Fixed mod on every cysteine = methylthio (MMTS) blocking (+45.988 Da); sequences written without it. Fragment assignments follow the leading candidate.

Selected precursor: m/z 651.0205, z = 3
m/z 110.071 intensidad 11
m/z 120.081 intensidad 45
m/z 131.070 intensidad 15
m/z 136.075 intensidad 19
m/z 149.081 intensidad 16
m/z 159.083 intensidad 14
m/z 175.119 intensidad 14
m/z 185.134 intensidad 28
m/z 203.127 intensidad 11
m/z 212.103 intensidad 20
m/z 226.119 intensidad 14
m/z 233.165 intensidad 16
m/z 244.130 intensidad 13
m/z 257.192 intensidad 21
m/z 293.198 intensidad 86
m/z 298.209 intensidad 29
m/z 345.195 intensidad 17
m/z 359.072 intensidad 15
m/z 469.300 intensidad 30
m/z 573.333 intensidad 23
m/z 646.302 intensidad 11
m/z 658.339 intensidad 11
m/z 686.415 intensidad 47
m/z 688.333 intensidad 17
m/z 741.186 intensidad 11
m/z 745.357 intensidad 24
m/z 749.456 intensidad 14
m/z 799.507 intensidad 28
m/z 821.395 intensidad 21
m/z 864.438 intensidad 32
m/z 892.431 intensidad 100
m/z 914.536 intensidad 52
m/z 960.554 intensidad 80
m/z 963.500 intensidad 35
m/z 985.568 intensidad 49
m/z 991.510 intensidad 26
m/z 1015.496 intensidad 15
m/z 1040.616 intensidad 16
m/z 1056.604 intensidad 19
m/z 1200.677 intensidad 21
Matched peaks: 120.081 (F immonium), 136.075 (Y immonium), 688.333 (b6), 745.357 (b7), 749.456 (y6), 864.438 (a8), 892.431 (b8), 960.554 (y8), 963.500 (a9), 991.510 (b9)
Likeliest peptide: YVRPGN(deam)GFVPNFTLLQK, 70%
Observed mass: 1950.040 Da

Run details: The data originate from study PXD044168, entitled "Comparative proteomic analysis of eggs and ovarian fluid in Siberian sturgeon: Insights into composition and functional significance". The sample material stems from Acipenser baerii. Digested with trypsin. Spectrometer: Orbitrap Exploris 480.